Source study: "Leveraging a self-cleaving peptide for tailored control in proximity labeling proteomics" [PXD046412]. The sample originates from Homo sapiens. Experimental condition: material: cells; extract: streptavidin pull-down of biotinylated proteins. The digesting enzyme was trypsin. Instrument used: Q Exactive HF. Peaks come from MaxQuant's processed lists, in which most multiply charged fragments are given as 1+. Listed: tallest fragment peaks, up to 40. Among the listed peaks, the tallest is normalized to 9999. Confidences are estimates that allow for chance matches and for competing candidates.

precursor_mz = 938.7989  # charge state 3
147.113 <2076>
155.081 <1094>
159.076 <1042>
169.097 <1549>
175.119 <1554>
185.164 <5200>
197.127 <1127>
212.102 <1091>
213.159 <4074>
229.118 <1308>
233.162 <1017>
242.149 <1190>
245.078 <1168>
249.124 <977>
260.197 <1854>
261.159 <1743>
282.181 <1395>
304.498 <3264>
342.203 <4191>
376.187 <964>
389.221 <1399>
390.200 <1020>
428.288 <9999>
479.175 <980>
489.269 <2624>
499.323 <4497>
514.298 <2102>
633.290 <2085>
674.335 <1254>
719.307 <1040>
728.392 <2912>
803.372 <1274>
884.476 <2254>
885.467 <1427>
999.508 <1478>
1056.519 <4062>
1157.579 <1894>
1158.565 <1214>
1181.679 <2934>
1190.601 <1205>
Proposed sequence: IVEYLQSYDEITAMTGDGVNDAPALK as its M+1 isotope (probable)
Mods: none
Elemental formula: C123H193N29O44S
Bond coverage: 11 of 25
Precursor neutral mass: 2813.375 Da (M+1 peak)
Order not shown by the fragments: I1-V2, Y4-M14, G18-V19, N20-D21, P23-A24
Annotated peaks: y1 (147.11); int(TG) (159.08); int(AP) (169.10); a2 (185.16); b2 (213.16); int(VE) (229.12); int(LQ) (242.15); int(DE) (245.08); y2 (260.20); int(PAL) (282.18); b3 (342.20); y4 (428.29); y5 (499.32); y7 (728.39); y9 (884.48); y10 (999.51); y11 (1056.52); y12 (1157.58)